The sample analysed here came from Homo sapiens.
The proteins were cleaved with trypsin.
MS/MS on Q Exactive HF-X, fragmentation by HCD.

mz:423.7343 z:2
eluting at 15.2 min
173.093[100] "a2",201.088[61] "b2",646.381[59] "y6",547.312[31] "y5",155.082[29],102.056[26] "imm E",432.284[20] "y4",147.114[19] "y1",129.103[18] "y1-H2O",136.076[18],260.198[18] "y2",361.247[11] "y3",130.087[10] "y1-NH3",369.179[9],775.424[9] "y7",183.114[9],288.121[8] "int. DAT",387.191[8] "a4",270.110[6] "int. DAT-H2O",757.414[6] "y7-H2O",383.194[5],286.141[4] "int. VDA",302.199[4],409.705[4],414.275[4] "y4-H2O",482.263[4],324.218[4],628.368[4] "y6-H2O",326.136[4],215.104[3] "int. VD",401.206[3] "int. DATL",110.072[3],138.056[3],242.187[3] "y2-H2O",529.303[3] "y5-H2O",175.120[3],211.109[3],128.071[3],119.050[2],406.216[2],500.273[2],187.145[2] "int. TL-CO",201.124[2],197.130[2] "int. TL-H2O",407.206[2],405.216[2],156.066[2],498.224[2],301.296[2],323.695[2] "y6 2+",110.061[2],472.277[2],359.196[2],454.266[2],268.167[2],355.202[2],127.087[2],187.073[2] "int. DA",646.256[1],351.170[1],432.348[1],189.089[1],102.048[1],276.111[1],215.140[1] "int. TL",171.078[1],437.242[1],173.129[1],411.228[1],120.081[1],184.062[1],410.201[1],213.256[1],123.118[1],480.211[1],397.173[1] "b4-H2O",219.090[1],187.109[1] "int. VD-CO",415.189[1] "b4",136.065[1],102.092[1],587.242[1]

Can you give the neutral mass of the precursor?
The neutral mass is 845.454 Da, from (m/z − 1.00728) × 2.

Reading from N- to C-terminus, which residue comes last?
It is lysine (K).

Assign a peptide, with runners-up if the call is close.
1. AEVDATLK (confidence 99%)

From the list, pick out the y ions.
y1, y2, y3, y4, y5, y6 and y7.

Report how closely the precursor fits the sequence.
The calculated m/z comes out at 423.7320, for an error of +5.4 ppm.

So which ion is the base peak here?
m/z 173.093, ion a2, the first 2 residues (AE), charge 1+, minus CO.